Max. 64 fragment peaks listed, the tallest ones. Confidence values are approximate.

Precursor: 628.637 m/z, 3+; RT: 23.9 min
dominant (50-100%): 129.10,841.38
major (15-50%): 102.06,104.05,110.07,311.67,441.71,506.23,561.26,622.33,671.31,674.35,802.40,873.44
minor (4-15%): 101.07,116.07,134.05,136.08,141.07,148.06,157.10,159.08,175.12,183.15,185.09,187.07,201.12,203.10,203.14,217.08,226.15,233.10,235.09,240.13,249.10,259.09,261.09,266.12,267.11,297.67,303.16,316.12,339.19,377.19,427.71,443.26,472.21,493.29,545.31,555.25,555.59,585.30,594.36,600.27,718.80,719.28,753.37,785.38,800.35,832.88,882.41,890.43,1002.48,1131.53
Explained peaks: 101.07 is immonium Q, 102.06 is immonium E, 104.05 is immonium M, 110.07 is immonium H, 159.08 is int AD-28, 187.07 is int AD, 203.14 is y2, 233.10 is int EM-28, 249.10 is int HE-18, 259.09 is int EE, 261.09 is int EM, 266.12 is int QH, 267.11 is int HE, 303.16 is b5-17^2, 311.67 is b5^2, 377.19 is b6^2, 441.71 is b7^2, 472.21 is int ERAD, 493.29 is b4, 506.23 is b8^2, 545.31 is y5, 622.33 is b5, 674.35 is y6, 753.37 is b6, 785.38 is y7-17, 802.40 is y7, 832.88 is b14-17^2, 841.38 is b14^2, 873.44 is y8, 882.41 is b7, 1002.48 is y9, 1131.53 is y10
Peptide: KVQHEMEEAQERADIA
Reliability: 0.99
Modifications: none; Monoisotopic mass: 1882.8843 Da; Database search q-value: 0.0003

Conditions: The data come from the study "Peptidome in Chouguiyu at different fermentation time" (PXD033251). Sample from Siniperca chuatsi. Conditions of this sample: material: fermented fish (Chouguiyu); treatment: spontaneous fermentation; time: 8 days fermentation; extract: peptide extract (0.01 M HCl, ethanol deproteinised). No protease digestion was performed before the peptides were measured. The mass spectrometer used was Q Exactive HF, with HCD as the fragmentation method.